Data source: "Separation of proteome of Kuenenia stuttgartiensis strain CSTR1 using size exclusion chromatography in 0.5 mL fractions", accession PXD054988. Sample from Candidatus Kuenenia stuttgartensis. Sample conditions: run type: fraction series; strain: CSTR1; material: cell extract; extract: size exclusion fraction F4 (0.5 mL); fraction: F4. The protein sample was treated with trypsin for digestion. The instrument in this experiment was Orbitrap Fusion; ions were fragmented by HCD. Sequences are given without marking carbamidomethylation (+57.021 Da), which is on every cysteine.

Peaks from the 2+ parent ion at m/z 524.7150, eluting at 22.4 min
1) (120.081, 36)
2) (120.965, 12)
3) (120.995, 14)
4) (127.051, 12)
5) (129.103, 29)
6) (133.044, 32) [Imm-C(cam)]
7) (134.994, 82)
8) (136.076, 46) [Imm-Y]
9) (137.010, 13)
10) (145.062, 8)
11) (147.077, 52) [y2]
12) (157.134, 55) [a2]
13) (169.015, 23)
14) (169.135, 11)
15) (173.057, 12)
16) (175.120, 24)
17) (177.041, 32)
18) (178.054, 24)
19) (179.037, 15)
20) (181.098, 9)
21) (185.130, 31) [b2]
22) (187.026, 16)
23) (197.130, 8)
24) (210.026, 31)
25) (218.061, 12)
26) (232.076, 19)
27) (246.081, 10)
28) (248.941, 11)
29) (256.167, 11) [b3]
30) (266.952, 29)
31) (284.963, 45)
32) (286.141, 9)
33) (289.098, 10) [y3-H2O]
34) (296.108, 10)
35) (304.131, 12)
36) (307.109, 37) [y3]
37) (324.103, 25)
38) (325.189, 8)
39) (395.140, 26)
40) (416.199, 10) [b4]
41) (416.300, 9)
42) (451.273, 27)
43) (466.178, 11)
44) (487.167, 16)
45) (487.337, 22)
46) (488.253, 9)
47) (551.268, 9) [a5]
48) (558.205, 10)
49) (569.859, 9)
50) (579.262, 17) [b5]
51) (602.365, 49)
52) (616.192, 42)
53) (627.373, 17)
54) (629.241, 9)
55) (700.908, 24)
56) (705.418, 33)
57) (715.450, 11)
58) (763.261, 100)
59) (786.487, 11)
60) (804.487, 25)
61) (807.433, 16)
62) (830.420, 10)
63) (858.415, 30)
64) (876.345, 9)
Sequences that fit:
#1 AIACYYCGA | highly likely, 85%
#2 something unlisted | less likely, 15%
Elemental formula: C45H65N11O14S2; Monoisotopic mass: 1047.4154 Da; Error: +0.1 ppm; Matched intensity: 22%; Bonds covered: 6 of 8; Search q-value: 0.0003; Protein: Uncharacterized protein (KsCSTR_32730, Q1Q4L1); Residues: 28-36; Organism: Kuenenia stuttgartiensis; Neutral mass: 1047.415 Da; Cleavage: one end was not made by the enzyme; Order taken from the database: A1-I2, G8-A9